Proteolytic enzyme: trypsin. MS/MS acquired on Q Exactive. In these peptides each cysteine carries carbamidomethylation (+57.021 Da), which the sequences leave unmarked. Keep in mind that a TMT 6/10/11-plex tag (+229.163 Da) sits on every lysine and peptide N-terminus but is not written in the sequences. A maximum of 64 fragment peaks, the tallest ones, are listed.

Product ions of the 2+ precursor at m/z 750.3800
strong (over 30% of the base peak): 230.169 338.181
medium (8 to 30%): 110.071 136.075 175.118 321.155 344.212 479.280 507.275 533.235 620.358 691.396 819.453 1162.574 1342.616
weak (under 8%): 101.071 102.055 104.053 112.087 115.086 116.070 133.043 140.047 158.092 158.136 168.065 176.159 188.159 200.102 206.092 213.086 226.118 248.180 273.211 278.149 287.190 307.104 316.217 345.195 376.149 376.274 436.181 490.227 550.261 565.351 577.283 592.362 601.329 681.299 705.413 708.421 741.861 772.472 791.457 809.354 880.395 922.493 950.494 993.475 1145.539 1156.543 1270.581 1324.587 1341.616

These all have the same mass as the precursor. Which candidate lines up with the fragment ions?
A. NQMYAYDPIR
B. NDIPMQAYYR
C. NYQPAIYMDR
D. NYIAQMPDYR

Pick D, NYIAQMPDYR. Matching b and y ions: 3 for A, 5 for B, 5 for C and 15 for D.

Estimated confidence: 99%
Peak annotations: y(2) 338.181; tag ion 230.169; b(2) 507.275; y(1) 175.118; b(5) 819.453; b(3) 620.358; b(1) 344.212; b(4) 691.396; b(8) 1162.574; y(2)-17 321.155; imm Y 136.075; y(4)-17 533.235; a(2) 479.280; b(6) 950.494; y(7) 880.395; y(8) 993.475; y(9) 1156.543; int PD 213.086; y(1)-17 158.092; a(1) 316.217; a(5) 791.457; y(4) 550.261; a(3) 592.362; precursor-17^2 741.861; imm R-17 112.087; imm Q 101.071; imm M 104.053; int PDY 376.149; y(5) 681.299; y(6) 809.354; int AQ 200.102; a(6) 922.493; y(3)-17 436.181; b(8)-17 1145.539